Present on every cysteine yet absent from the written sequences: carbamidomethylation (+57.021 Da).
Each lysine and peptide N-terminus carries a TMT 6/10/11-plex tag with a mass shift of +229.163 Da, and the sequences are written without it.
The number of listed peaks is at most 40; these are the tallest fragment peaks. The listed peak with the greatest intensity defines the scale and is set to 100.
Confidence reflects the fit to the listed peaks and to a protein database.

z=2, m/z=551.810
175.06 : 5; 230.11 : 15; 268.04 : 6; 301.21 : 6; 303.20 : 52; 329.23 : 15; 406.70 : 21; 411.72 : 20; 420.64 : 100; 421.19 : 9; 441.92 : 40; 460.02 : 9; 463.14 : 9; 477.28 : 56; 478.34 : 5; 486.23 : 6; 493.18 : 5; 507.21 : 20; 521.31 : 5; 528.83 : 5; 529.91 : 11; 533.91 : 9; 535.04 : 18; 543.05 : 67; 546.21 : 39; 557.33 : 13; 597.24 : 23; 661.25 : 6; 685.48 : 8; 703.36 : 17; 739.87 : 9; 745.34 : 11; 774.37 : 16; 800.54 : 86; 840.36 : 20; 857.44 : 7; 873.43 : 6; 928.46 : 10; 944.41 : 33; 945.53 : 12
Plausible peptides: {"VIDGADGAR": "99%"}
Formula: C43[13C]4H80N13[15N]O16
Intensity explained: 40%
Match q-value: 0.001
Protein: Dihydrolipoyllysine-residue acetyltransferase component of pyruvate dehydrogenase complex (aceF, P06959)
Position in protein: 605-613
Organism: Escherichia coli
Residues the ladder does not order: G4-A5
Peaks accounted for: b6 800.54; precursor-H2O²⁺ 543.05; y3 303.20; y6 546.21; y8 774.37; b1 329.23; b3 557.33; b8 928.46; b5 685.48; b7 857.44; a1 301.21; y7 661.25; y1 175.06

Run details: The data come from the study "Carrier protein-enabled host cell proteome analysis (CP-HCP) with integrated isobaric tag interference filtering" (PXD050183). The analysed material came from Escherichia coli. Sample conditions: strain: DH5-alpha; material: cell lysate digest; medium: LB broth. Digest: trypsin. Instrument: Orbitrap Fusion, CID. MS2 resolution: low (0.5 m/z tolerance).